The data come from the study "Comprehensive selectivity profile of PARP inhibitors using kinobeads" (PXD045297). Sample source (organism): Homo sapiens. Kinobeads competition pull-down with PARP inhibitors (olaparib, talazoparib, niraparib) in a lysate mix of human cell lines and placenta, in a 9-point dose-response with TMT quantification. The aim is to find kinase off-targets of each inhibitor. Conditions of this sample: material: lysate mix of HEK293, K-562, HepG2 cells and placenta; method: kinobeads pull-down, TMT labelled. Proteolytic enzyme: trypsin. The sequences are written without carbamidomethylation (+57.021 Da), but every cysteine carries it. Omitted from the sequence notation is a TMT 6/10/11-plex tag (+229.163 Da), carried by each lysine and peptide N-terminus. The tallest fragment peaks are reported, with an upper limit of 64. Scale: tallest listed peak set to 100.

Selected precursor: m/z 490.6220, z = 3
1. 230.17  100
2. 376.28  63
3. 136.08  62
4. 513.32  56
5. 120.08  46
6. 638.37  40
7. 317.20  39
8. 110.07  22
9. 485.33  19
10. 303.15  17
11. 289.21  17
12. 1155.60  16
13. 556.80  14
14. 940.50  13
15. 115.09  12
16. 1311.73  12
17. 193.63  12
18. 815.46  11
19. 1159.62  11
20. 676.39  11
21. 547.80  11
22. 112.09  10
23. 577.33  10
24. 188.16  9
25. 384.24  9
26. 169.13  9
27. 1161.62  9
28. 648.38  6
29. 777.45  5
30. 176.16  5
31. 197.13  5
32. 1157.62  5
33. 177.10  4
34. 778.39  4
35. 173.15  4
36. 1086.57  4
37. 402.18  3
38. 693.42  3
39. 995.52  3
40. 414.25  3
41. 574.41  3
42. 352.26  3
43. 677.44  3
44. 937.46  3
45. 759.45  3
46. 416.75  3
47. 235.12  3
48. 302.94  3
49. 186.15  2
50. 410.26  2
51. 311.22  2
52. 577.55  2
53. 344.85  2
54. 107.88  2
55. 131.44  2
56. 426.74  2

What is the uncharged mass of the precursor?
In daltons, 1468.844, from (m/z − 1.00728) × 3.

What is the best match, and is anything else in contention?
#1 SPVYRFDK, confident

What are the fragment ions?
112.09 (immonium R-NH3) | 120.08 (immonium F) | 136.08 (immonium Y) | 169.13 (internal PV-CO) | 197.13 (internal PV) | 230.17 (whole tag) | 289.21 (a1) | 317.20 (b1) | 376.28 (y1) | 414.25 (b2) | 416.75 (b5 2+) | 485.33 (a3) | 513.32 (b3) | 547.80 (b7 2+) | 577.33 (y7 2+) | 638.37 (y3) | 676.39 (b4) | 777.45 (y4-NH3) | 778.39 (internal PVYRFD) | 815.46 (b5-NH3) | 940.50 (y5-NH3)